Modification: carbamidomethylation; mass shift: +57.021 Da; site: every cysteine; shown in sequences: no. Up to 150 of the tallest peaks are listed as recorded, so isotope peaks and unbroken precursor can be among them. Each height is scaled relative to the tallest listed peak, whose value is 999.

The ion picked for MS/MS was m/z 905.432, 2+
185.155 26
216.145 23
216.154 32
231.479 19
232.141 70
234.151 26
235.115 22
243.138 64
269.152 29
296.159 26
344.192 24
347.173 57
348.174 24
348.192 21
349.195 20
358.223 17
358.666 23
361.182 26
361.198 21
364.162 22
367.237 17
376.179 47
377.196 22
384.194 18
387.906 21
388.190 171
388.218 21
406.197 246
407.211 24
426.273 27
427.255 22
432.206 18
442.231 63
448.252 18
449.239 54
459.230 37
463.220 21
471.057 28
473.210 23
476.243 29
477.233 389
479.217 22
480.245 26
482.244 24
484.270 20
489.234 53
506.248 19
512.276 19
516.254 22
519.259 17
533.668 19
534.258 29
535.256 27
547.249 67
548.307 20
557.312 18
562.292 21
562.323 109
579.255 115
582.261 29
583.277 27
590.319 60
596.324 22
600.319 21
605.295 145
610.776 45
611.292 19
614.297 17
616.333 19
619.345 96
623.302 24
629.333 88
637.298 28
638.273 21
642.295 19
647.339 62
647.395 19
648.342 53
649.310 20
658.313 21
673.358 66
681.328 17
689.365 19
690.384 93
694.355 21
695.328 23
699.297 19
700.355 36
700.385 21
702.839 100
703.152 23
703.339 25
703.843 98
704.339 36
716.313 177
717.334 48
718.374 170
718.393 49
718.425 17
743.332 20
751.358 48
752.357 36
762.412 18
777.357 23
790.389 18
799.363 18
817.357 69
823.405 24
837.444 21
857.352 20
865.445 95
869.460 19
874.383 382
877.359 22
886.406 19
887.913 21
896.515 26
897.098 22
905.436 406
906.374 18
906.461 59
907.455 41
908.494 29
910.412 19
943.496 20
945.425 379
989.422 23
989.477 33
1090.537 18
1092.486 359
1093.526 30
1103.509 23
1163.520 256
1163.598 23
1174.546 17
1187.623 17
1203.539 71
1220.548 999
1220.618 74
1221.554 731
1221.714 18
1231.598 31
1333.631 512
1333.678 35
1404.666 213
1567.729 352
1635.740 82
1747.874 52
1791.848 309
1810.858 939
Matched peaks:
* 232.14 = y2+ +GR
* 579.26 = y5+ +TMD
* 716.31 = y6+ +H
* 817.36 = y7+ +T
* 874.38 = y8+ +G
* 945.43 = y9+ +A
* 473.21 = y9++
* 1092.49 = y10+ +F
* 1163.52 = y11+ +A
* 582.26 = y11++
* 1220.55 = y12+ +G
* 610.78 = y12++
* 1333.63 = y13+ +L
* 1404.67 = y14+ +A
* 702.84 = y14++
* 1567.73 = y15+ +Y
* 406.20 = b3+ +ELY
* 477.23 = b4+ +A
* 590.32 = b5+ +L
* 647.34 = b6+ +G
* 718.37 = b7+ +A
* 865.45 = b8+ +F
* 1231.60 = b12+
* 1635.74 = b16+
* 857.35 = y8-NH3+
* 658.31 = y13-H2O++
* 388.19 = b3-H2O+
* 629.33 = b6-H2O+
* 449.24 = a4+
* 562.32 = a5+
* 619.35 = a6+
* 690.38 = a7+
* 837.44 = a8+
* 905.44 = prec++
* 347.17 = int(GAFA)
* 348.19 = int(LYA)
* 348.17 = int(GAFA) isotope
* 648.34 = b6+ isotope
* 703.34 = y14++ isotope
* 1221.55 = y12+ isotope
Match: ELYALGAFAGTHTMDGR 0.99
Mods: none
Molecular formula: C79H120N22O25S
Theoretical neutral mass: 1808.8516 Da
Explained intensity: 62%
Observed mass: 1808.849 Da
Residues the ladder does not order: E1-L2, T13-D15

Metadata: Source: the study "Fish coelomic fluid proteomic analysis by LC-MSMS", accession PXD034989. Enzyme: trypsin. Instrument for these spectra: timsTOF Pro.